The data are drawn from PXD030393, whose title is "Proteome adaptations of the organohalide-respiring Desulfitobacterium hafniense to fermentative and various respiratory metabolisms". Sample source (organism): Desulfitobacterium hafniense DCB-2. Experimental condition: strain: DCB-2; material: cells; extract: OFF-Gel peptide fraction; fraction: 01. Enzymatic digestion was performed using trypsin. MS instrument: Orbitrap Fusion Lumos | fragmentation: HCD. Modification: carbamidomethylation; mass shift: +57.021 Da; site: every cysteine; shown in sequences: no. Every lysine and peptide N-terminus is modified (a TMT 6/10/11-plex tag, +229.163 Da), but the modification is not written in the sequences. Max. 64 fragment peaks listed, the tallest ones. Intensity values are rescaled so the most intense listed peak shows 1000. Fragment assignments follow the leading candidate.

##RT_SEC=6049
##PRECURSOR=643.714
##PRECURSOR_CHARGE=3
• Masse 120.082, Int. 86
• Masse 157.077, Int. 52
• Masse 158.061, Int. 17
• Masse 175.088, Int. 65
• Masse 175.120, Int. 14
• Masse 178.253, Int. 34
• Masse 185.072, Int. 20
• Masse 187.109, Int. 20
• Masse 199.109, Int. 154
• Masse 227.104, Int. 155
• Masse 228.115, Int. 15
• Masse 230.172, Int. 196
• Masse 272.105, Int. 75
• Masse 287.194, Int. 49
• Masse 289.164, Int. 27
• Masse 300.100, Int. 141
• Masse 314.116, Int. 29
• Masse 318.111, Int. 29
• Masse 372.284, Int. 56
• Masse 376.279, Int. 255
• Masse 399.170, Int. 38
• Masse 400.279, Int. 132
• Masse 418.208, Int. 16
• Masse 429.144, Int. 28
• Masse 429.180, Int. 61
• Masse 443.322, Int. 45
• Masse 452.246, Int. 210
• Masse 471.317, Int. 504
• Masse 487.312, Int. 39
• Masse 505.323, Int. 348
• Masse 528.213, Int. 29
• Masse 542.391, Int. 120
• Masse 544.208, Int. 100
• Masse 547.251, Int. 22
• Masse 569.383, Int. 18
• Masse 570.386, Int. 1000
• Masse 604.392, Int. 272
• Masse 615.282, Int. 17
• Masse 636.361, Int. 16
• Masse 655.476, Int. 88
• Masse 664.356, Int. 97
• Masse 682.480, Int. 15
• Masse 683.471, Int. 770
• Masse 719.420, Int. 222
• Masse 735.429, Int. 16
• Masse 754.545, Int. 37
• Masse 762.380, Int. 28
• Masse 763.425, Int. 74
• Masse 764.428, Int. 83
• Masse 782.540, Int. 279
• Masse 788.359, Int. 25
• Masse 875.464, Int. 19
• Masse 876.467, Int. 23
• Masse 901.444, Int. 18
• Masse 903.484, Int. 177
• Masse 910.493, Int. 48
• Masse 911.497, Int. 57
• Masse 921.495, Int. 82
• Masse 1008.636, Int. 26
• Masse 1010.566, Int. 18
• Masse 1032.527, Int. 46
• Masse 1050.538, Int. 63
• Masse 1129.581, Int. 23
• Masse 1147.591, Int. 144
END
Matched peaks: 376.279 [y1] | 505.323 [y2] | 604.392 [y3] | 719.420 [y4] | 921.495 [y5] | 1050.538 [y6] | 1147.591 [y7] | 287.194 [b1] | 400.279 [b2] | 471.317 [b3] | 570.386 [b4] | 683.471 [b5] | 782.540 [b6] | 1008.636 [b8] | 487.312 [y2-H2O] | 903.484 [y5-H2O] | 452.246 [y5-H2O^2+] | 1032.527 [y6-H2O] | 1129.581 [y7-H2O] | 372.284 [a2] | 443.322 [a3] | 542.391 [a4] | 655.476 [a5] | 754.545 [a6] | 199.109 [internal PE-CO] | 227.104 [internal PE] | 318.111 [internal W(+15.99)D] | 429.180 [internal PEW(+15.99)] | 544.208 [internal PEW(+15.99)D] | 230.172 [intact tag]
Putative peptide: GIAVIVPEW(+15.99)DVEK
Match probability: 90%
Mods: oxidation on W9
Elemental formula: C84[13C]8H147N17[15N]2O25
Cleavages seen: 12 of 12
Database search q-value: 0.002
Protein's organism: Desulfitobacterium hafniense
Stretches of unproven order: none